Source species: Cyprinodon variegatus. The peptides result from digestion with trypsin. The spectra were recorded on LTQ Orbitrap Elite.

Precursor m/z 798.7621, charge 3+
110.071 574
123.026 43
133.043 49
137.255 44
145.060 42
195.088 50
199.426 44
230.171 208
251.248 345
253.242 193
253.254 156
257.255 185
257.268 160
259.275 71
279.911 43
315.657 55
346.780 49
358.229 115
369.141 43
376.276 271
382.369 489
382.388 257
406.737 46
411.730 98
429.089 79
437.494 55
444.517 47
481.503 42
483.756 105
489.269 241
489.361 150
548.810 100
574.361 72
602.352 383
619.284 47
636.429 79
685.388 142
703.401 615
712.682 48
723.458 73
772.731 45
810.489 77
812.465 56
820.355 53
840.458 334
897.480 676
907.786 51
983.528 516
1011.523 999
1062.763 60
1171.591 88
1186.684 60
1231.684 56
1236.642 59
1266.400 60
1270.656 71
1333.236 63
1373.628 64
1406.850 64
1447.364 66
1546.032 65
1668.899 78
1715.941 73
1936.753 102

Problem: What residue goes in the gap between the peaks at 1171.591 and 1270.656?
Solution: Peak-to-peak difference 99.065; matches valine (V), residue mass 99.068.

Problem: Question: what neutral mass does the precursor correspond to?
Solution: 2393.264 Da, which is the difference m/z − 1.00728 multiplied by 3.

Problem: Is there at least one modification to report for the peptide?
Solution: Yes - a TMT 6/10/11-plex tag on the N-terminus, carbamidomethylation on C13 and a TMT 6/10/11-plex tag on K18.

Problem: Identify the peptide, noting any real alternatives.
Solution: {"(+229.16)-GAMLTHGNIVSNC(+57.02)SSFIK(+229.16)": "99%"}

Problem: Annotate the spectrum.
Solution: y1 376.276; y2 489.361; y3 636.429; y4 723.458; y5 810.489; y8 1171.591; y9 1270.656; b2 358.229; b3 489.269; b4 602.352; b5 703.401; b6 840.458; b7 897.480; b8 1011.523; b5-H2O 685.388; b6-H2O(2+) 411.730; a4 574.361; a6 812.465; a8 983.528; HG internal 195.088; H immonium 110.071; C(cam) immonium 133.043; tag ion 230.171

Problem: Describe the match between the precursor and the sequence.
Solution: +1.8 ppm, based on a calculated m/z of 798.7606.

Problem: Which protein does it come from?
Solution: long-chain-fatty-acid--CoA ligase (A0A3Q2DGX9), residues 253 to 270.